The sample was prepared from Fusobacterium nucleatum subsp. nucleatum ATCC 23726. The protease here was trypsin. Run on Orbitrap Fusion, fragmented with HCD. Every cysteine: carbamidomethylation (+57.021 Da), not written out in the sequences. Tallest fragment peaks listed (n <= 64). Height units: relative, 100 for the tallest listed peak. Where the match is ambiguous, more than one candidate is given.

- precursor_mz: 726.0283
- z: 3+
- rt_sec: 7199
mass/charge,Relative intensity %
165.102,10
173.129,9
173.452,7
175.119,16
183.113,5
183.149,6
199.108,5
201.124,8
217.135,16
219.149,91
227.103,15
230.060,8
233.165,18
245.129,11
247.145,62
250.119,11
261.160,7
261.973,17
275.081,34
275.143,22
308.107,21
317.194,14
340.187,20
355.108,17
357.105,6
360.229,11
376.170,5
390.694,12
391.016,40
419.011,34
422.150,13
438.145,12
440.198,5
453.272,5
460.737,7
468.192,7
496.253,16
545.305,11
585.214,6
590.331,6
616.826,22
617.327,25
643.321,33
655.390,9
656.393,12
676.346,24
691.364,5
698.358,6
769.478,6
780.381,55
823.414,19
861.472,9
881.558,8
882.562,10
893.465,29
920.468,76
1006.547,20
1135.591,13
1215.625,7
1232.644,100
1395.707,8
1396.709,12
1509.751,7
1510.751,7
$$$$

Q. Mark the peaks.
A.
mz,ion
175.119,y1+ +R
496.253,y4+ +SYA
643.321,y5+ +F
780.381,y6+ +H
390.694,y6++
893.465,y7+ +I
1006.547,y8+ +L
1135.591,y9+ +E
1232.644,y10+ +P
616.826,y10++
1395.707,y11+ +Y
698.358,y11++
1509.751,y12+ +N
247.145,b2+ +FV
360.229,b3+ +L
1396.709,b11+
1215.625,y10-NH3+
219.149,a2+
199.108,int(PE-CO)
227.103,int(PE)
233.165,int(LF-CO)
261.160,int(LF)
275.081,int(CN)
308.107,int(FC)
340.187,int(PEL)
422.150,int(FCN)
438.145,int(CNY)
453.272,int(PELI)
585.214,int(FCNY)
590.331,int(PELIH)
617.327,y10++ M+1
1510.751,y12+ M+1

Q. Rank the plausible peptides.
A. FVLFCNYPELIHFSYAR (firm)